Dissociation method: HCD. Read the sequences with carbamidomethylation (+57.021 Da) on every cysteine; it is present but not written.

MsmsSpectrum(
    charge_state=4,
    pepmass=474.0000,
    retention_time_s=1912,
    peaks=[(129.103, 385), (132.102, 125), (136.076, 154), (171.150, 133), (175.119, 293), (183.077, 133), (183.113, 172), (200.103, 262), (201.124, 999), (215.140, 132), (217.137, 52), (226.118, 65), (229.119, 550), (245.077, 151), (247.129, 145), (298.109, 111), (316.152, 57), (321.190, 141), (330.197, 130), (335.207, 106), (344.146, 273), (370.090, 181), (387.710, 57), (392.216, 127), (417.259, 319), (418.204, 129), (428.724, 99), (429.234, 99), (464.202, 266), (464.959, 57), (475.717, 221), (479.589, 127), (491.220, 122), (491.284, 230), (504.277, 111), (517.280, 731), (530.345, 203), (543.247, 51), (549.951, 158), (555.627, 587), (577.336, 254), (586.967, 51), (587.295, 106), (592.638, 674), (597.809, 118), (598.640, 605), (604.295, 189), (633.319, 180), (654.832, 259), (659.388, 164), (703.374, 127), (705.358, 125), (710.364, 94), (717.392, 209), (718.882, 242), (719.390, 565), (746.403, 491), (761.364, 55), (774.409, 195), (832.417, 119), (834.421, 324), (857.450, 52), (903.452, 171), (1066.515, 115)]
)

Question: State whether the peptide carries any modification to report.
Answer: Modifications to report: none.

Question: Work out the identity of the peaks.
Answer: 175.119 = y1 +R | 417.259 = y3 +NK | 530.345 = y4 +I | 659.388 = y5 +E | 330.197 = y5(2+) | 774.409 = y6 +D | 387.710 = y6(2+) | 903.452 = y7 +E | 1066.515 = y8 +Y | 597.809 = y9(2+) +K | 654.832 = y10(2+) +N | 718.882 = y11(2+) +K | 479.589 = y11(3+) | 517.280 = y12(3+) +L | 555.627 = y13(3+) +D | 598.640 = y14(3+) +E | 229.119 = b2 +VE | 344.146 = b3 +D | 321.190 = y5-H2O(2+) | 710.364 = y11-NH3(2+) | 201.124 = a2 | 316.152 = a3 | 245.077 = internal ED | 136.076 = Imm-Y

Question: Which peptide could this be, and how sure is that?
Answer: VEDLKNKYEDEINKR
Conf.: 99%